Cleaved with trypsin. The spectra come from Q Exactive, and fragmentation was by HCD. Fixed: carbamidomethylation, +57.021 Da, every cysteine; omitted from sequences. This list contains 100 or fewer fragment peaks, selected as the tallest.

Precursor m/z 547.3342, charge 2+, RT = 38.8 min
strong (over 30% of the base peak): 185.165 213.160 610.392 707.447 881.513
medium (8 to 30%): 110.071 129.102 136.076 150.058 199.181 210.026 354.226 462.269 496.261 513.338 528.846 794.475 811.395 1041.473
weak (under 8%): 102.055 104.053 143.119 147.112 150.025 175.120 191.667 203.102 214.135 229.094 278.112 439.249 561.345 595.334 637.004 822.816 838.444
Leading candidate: VLSSPPPGIVK, very strong
Mods: none; Chemical formula: C51H88N12O14; Calculated mass: 1092.6543 Da; Error: -0.4 ppm; Intensity explained: 67%; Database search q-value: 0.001; Neutral mass: 1092.654 Da
Explained peaks:
129.102	y1-H2O
147.112	y1
185.165	a2
213.160	b2
354.226	y7^2+
462.269	internal PPPGI
513.338	y5
610.392	y6
707.447	y7
794.475	y8
881.513	y9